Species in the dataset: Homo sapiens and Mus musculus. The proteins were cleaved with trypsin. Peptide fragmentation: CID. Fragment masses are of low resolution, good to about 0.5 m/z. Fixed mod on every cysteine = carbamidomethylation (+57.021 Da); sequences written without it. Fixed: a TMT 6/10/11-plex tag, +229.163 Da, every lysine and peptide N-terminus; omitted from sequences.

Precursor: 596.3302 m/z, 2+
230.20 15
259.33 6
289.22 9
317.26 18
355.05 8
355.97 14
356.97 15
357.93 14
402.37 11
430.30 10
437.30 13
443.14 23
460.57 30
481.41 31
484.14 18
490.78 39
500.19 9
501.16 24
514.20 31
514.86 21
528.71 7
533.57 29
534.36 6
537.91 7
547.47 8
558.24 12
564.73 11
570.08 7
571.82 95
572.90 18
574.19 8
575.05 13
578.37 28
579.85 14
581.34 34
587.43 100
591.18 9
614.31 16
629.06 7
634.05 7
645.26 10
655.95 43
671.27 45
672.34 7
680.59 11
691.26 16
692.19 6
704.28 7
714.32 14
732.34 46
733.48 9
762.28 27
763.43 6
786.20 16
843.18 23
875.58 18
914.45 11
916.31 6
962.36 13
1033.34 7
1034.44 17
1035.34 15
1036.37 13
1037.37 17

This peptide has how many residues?
The peptide is 10 residues long.

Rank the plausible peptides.
SLAGSSPSTR, 0.99

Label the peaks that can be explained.
289.22: a1; 317.26: b1; 402.37: a2; 430.30: b2; 443.14: y4-NH3; 501.16: b3; 558.24: b4; 587.43: p-H2O++; 634.05: y6; 645.26: b5; 691.26: y7; 692.19: y7 iso1; 704.28: a6; 714.32: b6-H2O; 732.34: b6; 733.48: b6 iso1; 762.28: y8; 763.43: y8 iso1; 875.58: y9; 916.31: b8

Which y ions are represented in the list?
y6, y7, y8 and y9.

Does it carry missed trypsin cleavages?
It has none.